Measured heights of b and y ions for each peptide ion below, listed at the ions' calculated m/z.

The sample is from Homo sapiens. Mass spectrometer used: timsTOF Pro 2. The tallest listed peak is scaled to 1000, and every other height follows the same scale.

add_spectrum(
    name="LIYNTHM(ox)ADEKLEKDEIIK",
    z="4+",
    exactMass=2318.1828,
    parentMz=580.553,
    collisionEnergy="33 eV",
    MZ=np.array([260.197, 494.290, 502.324, 558.337, 622.858, 789.408, 874.488, 909.441, 960.461, 973.962, 987.572, 1115.667]),
    h=np.array([1000, 619, 697, 674, 895, 642, 459, 867, 761, 867, 307, 917]),
    label=["y_2", "y_8++", "y_4", "y_9++", "y_10++", "y_13++", "y_7", "b_15++", "b_8", "b_16++", "y_8", "y_9"]
)

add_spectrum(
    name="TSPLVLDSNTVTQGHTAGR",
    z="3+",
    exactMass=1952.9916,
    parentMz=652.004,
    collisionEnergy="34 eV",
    MZ=np.array([286.140, 303.178, 399.224, 404.225, 498.292, 541.284, 571.289, 598.306, 614.805, 672.319, 726.364, 728.861, 778.395, 826.418, 827.412, 834.937, 883.463, 926.480, 927.478, 1027.528, 1127.594, 1228.603, 1343.630]),
    h=np.array([248, 561, 709, 727, 248, 335, 263, 298, 281, 350, 273, 553, 372, 337, 1000, 174, 325, 387, 203, 340, 221, 176, 67]),
    label=["b_3", "y_3", "b_4", "y_4", "b_5", "y_5", "y_11++", "y_6", "y_12++", "y_13++", "y_7", "y_14++", "y_15++", "b_16++", "y_8", "y_16++", "y_17++", "y_9", "b_9", "y_10", "b_11", "y_12", "y_13"]
)

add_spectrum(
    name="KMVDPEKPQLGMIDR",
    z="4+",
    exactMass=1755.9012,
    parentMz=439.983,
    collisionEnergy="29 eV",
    MZ=np.array([290.146, 359.211, 403.230, 465.247, 474.238, 529.295, 534.270, 571.291, 591.292, 700.333, 704.376, 828.428, 832.435, 925.481, 929.487]),
    h=np.array([145, 392, 743, 553, 537, 338, 1000, 251, 572, 293, 215, 161, 283, 251, 212]),
    label=["y_2", "b_3", "y_3", "y_8++", "b_4", "y_9++", "y_4", "b_5", "y_5", "b_6", "y_6", "b_7", "y_7", "b_8", "y_8"]
)

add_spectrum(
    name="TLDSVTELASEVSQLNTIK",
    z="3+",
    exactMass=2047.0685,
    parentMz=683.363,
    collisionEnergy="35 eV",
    MZ=np.array([330.166, 361.245, 417.198, 475.287, 516.266, 588.372, 716.430, 746.357, 803.462, 859.441, 902.531, 930.478, 1031.573, 1118.605, 1189.642]),
    h=np.array([236, 428, 367, 401, 283, 406, 535, 374, 1000, 165, 438, 187, 160, 246, 254]),
    label=["b_3", "y_3", "b_4", "y_4", "b_5", "y_5", "y_6", "b_7", "y_7", "b_8", "y_8", "b_9", "y_9", "y_10", "y_11"]
)